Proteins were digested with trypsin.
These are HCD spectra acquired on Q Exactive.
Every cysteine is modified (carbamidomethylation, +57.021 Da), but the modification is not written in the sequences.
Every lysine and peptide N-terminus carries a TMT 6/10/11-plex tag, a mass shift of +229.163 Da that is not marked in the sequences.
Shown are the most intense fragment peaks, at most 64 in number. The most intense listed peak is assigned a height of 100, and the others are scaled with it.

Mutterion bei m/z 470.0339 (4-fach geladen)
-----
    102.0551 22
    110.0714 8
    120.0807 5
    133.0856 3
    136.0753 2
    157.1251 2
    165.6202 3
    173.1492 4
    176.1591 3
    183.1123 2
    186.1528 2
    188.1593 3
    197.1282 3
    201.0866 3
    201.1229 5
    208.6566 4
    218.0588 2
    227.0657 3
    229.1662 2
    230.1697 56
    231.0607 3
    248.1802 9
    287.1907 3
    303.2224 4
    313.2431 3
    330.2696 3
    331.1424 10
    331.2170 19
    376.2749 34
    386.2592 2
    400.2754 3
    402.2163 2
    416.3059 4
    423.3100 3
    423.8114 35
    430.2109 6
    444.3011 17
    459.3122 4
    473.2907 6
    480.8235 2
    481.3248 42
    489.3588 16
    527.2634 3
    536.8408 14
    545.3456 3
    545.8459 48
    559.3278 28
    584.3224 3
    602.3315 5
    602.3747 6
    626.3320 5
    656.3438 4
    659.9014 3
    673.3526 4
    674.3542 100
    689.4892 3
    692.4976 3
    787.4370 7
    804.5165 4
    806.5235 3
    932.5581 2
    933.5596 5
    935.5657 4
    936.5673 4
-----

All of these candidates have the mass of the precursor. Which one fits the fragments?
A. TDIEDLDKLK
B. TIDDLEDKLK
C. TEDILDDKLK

TIDDLEDKLK (B).

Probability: 0.99
Matched peaks: 102.0551 [imm E], 230.1697 [cleaved tag], 231.0607 [int. DD], 303.2224 [a1], 331.2170 [b1], 376.2749 [y1], 416.3059 [a2], 423.8114 [y3(2+)], 444.3011 [b2], 473.2907 [int. DK], 481.3248 [y4(2+)], 489.3588 [y2], 536.8408 [y5-18(2+)], 545.8459 [y5(2+)], 559.3278 [b3], 584.3224 [int. EDK-18], 602.3315 [int. EDK], 656.3438 [b4-18], 659.9014 [y7(2+)], 674.3542 [b4], 787.4370 [b5]